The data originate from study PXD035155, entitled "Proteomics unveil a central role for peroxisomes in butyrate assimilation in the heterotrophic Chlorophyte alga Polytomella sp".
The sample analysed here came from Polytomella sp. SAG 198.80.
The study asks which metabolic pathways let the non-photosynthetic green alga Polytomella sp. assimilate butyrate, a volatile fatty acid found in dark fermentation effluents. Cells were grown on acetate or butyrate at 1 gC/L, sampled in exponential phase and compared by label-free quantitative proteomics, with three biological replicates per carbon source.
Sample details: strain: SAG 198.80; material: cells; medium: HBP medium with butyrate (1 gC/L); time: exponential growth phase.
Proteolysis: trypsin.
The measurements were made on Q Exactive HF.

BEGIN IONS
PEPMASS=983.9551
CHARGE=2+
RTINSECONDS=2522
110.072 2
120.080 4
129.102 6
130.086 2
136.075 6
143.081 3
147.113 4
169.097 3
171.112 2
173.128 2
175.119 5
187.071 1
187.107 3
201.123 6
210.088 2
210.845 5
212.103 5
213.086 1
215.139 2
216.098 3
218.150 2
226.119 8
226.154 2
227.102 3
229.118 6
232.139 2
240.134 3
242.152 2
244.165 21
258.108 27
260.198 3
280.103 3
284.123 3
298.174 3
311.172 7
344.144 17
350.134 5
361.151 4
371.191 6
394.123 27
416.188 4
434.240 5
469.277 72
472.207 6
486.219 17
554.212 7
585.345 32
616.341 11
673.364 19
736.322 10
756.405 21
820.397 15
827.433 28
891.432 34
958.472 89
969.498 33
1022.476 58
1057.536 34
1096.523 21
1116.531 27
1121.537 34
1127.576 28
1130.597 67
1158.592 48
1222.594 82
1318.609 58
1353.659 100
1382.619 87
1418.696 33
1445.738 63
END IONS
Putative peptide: AADLDVC[Carbamidomethyl]TVMAM[Oxidation]GFPQPK (confidence 0.99)
Mods: carbamidomethylation on C7 and oxidation on M12
Mass error: -2.1 ppm
Share of listed intensity explained: 52%
Cleavages seen: 15 of 17
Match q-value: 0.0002
Protein: 3-hydroxyacyl-CoA dehydrogenase (PPAR00522_LOCUS4198, A0A7S0UTE4)
Order taken from the database: P15-Q16
Labelled peaks: 120.080 -> Imm-F, 129.102 -> y1-H2O, 130.086 -> y1-NH3, 143.081 -> b2, 147.113 -> y1, 226.154 -> y2-H2O, 244.165 -> y2, 258.108 -> b3, 344.144 -> int. DLD, 361.151 -> int. VC[Carbamidomethyl]T, 371.191 -> b4, 469.277 -> y4, 486.219 -> b5, 616.341 -> y5, 673.364 -> y6, 756.405 -> y7-CH4SO, 820.397 -> y7, 827.433 -> y8-CH4SO, 891.432 -> y8, 958.472 -> y9-CH4SO, 1022.476 -> y9, 1121.537 -> y10, 1158.592 -> y11-CH4SO, 1222.594 -> y11, 1382.619 -> y12